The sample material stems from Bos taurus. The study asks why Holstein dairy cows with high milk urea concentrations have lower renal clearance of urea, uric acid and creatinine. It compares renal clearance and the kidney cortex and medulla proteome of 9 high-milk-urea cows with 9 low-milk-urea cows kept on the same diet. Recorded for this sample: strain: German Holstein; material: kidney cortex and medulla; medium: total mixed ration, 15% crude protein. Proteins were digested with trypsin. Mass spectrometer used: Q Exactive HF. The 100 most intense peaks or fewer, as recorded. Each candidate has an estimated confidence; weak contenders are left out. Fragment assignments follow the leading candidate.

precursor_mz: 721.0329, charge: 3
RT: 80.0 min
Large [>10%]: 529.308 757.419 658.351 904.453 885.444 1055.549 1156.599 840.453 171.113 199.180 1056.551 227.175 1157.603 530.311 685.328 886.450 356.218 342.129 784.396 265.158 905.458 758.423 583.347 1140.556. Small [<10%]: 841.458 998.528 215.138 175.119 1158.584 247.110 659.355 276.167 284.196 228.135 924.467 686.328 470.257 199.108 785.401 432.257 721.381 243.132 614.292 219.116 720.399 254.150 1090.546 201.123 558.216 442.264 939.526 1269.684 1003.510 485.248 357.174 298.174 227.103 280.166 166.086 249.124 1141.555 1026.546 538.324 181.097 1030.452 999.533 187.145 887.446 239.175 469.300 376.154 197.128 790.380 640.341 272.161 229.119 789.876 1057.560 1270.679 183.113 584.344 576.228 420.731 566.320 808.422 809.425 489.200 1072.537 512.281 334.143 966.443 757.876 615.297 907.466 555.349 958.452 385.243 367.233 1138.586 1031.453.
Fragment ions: 175.119 -> y1, 276.167 -> y2, 432.257 -> y4, 529.308 -> y5, 265.158 -> y5++, 658.351 -> y6, 757.419 -> y7, 904.453 -> y8, 1003.510 -> y9, 1090.546 -> y10, 789.876 -> y14++, 227.175 -> b2, 356.218 -> b3, 469.300 -> b4, 583.347 -> b5, 924.467 -> b8, 512.281 -> y5-NH3, 640.341 -> y6-H2O, 840.453 -> y8-CH4SO, 939.526 -> y9-CH4SO, 1072.537 -> y10-H2O, 757.876 -> y14-CH4SO++, 566.320 -> b5-NH3, 1140.556 -> b10-H2O, 199.180 -> a2, 183.113 -> internal VT-H2O, 199.108 -> internal PE-CO, 201.123 -> internal VT, 215.138 -> internal LE-CO, 219.116 -> internal VM[Oxidation]-CO, 227.103 -> internal PE, 228.135 -> internal LN, 229.119 -> internal VE, 243.132 -> internal LE, 247.110 -> internal VM[Oxidation], 254.150 -> internal PGV, 334.143 -> internal SVM[Oxidation], 342.129 -> internal PED, 357.174 -> internal ELN, 376.154 -> internal M[Oxidation]VE, 470.257 -> internal LELN, 489.200 -> internal PEDF, 576.228 -> internal PEDFS, 530.311 -> y5 13C, 659.355 -> y6 13C, 758.423 -> y7 13C, 790.380 -> y14++ 13C, 841.458 -> y8-CH4SO 13C, 905.458 -> y8 13C, 1141.555 -> b10-H2O 13C
ID: ILELNPEDFSVM[Oxidation]VEPGVTR
Match probability: 0.99
Next best: nothing close
Mods: oxidation on M12; Backbone bonds with an ion: 14 of 18; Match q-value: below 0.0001; Source protein: Probable D-lactate dehydrogenase, mitochondrial (LDHD, A0AAA9SMC1); Protein positions: 122-140; Taxon: Bos taurus; Observed mass: 2160.077 Da; Order not shown by the fragments: P6-D8, G16-V17
Looks chimeric with: VALTGLTVAEYFR, charge 2, m/z 720.40; its peaks: 171.113 -> b2, 284.196 -> b3, 385.243 -> b4, 442.264 -> b5, 485.248 -> y3, 555.349 -> b6, 614.292 -> y4, 685.328 -> y5, 784.396 -> y6, 885.444 -> y7, 998.528 -> y8, 1055.549 -> y9, 1156.599 -> y10, 1269.684 -> y11